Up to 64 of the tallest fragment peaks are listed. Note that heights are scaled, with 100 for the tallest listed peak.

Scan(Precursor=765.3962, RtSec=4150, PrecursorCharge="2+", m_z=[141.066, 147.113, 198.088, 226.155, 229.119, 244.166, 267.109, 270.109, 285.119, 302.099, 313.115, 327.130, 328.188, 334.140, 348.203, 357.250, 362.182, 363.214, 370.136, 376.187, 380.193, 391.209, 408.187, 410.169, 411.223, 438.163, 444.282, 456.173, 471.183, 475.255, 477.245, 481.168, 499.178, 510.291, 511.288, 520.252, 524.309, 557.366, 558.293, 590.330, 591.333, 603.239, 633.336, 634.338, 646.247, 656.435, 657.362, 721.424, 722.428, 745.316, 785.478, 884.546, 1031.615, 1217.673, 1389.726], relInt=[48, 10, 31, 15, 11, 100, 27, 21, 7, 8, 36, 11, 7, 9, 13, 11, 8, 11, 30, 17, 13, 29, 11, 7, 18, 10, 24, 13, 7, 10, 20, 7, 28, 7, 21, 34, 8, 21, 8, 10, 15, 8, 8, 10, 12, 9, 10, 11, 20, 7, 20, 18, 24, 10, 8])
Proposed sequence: [Carbamyl]-PGDGEFVEVISLPK, 99%
PTMs: carbamylation on the N-terminus; Monoisotopic mass: 1528.7773 Da; Precursor mass error: +0.3 ppm; Cleavages seen: 13 of 13
Marked peaks: 141.066 = b1; 147.113 = y1; 198.088 = b2; 226.155 = y2-18; 229.119 = int(VE); 244.166 = y2; 285.119 = a3; 302.099 = int(DGE); 313.115 = b3; 328.188 = int(VEV); 334.140 = int(GEF); 357.250 = y3; 370.136 = b4; 376.187 = int(EFV); 444.282 = y4; 471.183 = a5; 475.255 = int(FVEV); 481.168 = b5-18; 499.178 = b5; 557.366 = y5; 646.247 = b6; 656.435 = y6; 745.316 = b7; 785.478 = y7; 884.546 = y8; 1031.615 = y9; 1217.673 = y11; 1389.726 = y13

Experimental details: Sample: Homo sapiens. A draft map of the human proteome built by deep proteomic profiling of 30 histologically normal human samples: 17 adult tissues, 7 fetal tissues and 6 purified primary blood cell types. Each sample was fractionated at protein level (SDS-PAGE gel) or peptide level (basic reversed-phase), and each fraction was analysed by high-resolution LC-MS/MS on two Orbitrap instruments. Recorded for this sample: clinical group: histologically normal; time: adult; material: CD4+ T cells; extract: basic reversed-phase peptide fractionation; method: basic reversed-phase fractionation, LTQ Orbitrap Elite; fraction: 08. Proteolysis was carried out with trypsin. The method of fragmentation was HCD.